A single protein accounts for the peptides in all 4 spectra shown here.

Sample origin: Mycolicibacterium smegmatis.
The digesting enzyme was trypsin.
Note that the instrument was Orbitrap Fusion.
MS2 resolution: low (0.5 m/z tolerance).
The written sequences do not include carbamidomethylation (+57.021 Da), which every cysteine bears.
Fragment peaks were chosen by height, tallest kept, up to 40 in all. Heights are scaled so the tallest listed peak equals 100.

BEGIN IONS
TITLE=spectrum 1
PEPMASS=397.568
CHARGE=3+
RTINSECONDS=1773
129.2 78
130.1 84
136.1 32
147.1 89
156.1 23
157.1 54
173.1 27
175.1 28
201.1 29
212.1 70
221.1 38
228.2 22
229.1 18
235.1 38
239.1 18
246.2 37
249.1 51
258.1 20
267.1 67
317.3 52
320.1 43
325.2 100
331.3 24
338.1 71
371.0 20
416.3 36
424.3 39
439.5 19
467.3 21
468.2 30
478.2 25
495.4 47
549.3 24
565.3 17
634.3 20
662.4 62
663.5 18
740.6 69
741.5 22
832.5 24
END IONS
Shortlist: {"LAEHPNIVAVK": "confident"}
What each peak is: 147.1 [y(1)], 246.2 [y(2)], 317.3 [y(3)], 416.3 [y(4)], 740.6 [y(7)], 371.0 [y(7) 2+], 439.5 [y(8) 2+], 662.4 [b(6)], 129.2 [y(1)-H2O], 228.2 [y(2)-H2O], 157.1 [a(2)], 663.5 [b(6) isotope], 741.5 [y(7) isotope]

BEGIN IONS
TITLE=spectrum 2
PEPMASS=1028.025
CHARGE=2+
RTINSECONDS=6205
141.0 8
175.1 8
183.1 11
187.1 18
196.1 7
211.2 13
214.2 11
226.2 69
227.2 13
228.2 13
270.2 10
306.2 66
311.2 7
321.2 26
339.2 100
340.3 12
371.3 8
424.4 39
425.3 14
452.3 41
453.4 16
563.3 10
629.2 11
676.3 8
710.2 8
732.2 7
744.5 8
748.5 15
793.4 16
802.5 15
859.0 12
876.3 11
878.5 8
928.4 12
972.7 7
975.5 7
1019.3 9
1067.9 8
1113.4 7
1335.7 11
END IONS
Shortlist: {"LPQIPATTEEVEALAADMR": "confident"}
What each peak is: 175.1 [y(1)], 306.2 [y(2)], 563.3 [y(5)], 676.3 [y(6)], 876.3 [y(8)], 975.5 [y(9)], 802.5 [y(15) 2+], 859.0 [y(16) 2+], 211.2 [b(2)], 339.2 [b(3)], 452.3 [b(4)], 793.4 [y(15)-H2O 2+], 321.2 [b(3)-H2O], 183.1 [a(2)], 311.2 [a(3)], 1019.3 [prec-H2O 2+], 453.4 [b(4) isotope]

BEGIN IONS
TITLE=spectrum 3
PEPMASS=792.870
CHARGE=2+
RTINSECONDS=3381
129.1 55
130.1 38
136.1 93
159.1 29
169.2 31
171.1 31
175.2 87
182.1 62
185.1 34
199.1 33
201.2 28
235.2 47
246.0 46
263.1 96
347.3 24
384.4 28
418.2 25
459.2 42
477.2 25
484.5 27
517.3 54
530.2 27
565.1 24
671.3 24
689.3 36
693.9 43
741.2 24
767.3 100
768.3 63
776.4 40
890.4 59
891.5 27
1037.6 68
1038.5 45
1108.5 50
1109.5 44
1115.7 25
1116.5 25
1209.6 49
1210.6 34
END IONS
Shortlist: {"DM(ox)LTAFNSGDVATAR": "confident"}
What each peak is: 175.2 [y(1)], 246.0 [y(2)], 347.3 [y(3)], 418.2 [y(4)], 517.3 [y(5)], 689.3 [y(7)], 776.4 [y(8)], 890.4 [y(9)], 1037.6 [y(10)], 1108.5 [y(11)], 1209.6 [y(12)], 263.1 [b(2)], 477.2 [b(4)], 671.3 [y(7)-H2O], 459.2 [b(4)-H2O], 530.2 [b(5)-H2O], 235.2 [a(2)], 891.5 [y(9) isotope], 1038.5 [y(10) isotope], 1109.5 [y(11) isotope], 1210.6 [y(12) isotope]

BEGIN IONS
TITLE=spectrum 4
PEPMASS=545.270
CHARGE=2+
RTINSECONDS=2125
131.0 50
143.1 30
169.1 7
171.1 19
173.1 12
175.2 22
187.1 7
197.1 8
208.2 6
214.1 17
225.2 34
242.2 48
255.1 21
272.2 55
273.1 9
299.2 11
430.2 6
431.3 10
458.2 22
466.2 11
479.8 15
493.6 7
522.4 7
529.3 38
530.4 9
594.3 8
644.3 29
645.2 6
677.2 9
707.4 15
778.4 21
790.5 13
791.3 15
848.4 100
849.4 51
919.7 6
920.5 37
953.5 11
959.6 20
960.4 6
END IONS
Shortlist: {"LQGFDAGEPR": "confident"}
What each peak is: 175.2 [y(1)], 272.2 [y(2)], 458.2 [y(4)], 529.3 [y(5)], 644.3 [y(6)], 791.3 [y(7)], 848.4 [y(8)], 242.2 [b(2)], 299.2 [b(3)], 255.1 [y(2)-NH3], 479.8 [y(9)-H2O 2+], 214.1 [a(2)], 530.4 [y(5) isotope], 645.2 [y(6) isotope], 849.4 [y(8) isotope]

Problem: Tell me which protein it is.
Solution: 4-hydroxy-tetrahydrodipicolinate synthase (dapA, I7G0H6).

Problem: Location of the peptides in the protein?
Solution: LAEHPNIVAVK (161-171), DMLTAFNSGDVATAR (224-238), LQGFDAGEPR (266-275), LPQIPATTEEVEALAADMR (276-294).

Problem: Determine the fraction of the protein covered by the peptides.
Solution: 55/300 residues (18%).